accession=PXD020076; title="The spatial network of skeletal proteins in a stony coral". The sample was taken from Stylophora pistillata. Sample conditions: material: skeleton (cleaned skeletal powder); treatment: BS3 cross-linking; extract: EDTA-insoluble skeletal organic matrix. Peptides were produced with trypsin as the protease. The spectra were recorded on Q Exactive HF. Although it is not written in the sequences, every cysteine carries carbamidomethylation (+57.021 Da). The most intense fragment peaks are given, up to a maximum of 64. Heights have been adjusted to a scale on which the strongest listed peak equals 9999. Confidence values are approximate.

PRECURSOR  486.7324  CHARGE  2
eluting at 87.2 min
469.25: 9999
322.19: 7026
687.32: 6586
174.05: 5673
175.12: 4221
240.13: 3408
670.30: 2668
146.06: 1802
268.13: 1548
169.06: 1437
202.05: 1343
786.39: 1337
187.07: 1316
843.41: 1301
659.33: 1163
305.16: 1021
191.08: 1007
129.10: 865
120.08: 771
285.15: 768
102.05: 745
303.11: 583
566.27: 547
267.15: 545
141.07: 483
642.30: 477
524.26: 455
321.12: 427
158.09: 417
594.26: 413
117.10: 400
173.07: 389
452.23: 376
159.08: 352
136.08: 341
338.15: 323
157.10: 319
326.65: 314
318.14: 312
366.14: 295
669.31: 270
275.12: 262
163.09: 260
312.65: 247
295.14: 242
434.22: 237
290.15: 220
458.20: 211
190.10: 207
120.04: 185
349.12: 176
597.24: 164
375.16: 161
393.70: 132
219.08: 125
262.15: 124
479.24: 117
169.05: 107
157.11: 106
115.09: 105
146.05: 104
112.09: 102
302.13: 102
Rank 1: EGVW(+31.99)FFR
Posterior probability: 90%
Molecular formula: C47H61N11O12; Share of listed intensity explained: 66%; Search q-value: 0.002; Protein match: Sushi domain-containing protein (M1TA67); Species: Stylophora pistillata; Observed mass: 971.450 Da; Residues the ladder does not order: none
Fragment matches:
m/z 102.05: a1
m/z 112.09: R-NH3 immonium
m/z 120.08: F immonium
m/z 129.10: internal-GV-CO
m/z 157.10: internal-GV
m/z 157.11: y1-H2O
m/z 158.09: y1-NH3
m/z 159.08: a2
m/z 169.06: b2-H2O
m/z 175.12: y1
m/z 187.07: b2
m/z 267.15: internal-FF-CO
m/z 268.13: b3-H2O
m/z 290.15: internal-VW(+31.99)-CO
m/z 295.14: internal-FF
m/z 305.16: y2-NH3
m/z 318.14: internal-VW(+31.99)
m/z 322.19: y2
m/z 338.15: internal-W(+31.99)F-CO
m/z 366.14: internal-W(+31.99)F
m/z 375.16: internal-GVW(+31.99)
m/z 393.70: y5^2
m/z 452.23: y3-NH3
m/z 469.25: y3
m/z 669.31: y4-H2O
m/z 670.30: y4-NH3
m/z 687.32: y4
m/z 786.39: y5
m/z 843.41: y6